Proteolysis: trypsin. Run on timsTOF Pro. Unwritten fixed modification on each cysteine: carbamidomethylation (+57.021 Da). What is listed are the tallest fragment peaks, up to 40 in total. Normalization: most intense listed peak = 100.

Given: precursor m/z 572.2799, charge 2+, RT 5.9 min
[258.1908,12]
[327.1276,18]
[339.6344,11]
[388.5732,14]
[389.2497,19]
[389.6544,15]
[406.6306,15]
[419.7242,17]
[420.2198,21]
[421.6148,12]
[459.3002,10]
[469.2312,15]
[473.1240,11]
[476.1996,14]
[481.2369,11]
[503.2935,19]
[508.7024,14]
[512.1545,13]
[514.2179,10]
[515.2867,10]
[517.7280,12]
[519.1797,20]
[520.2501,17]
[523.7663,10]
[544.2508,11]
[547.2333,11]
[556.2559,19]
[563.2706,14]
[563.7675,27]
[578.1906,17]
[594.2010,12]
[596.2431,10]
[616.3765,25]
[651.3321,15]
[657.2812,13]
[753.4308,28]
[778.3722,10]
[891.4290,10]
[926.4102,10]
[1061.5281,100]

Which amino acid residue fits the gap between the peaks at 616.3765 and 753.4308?
Spacing 137.0543 -> histidine (H), residue mass 137.0589.

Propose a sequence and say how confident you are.
1) QM(+15.99)DHLNTLR (0.99)

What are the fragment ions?
b3-CH4SO (327.1276); y3 (389.2497); y4 (503.2935); precursor-H2O++ (563.2706); precursor-NH3++ (563.7675); y5 (616.3765); y6 (753.4308)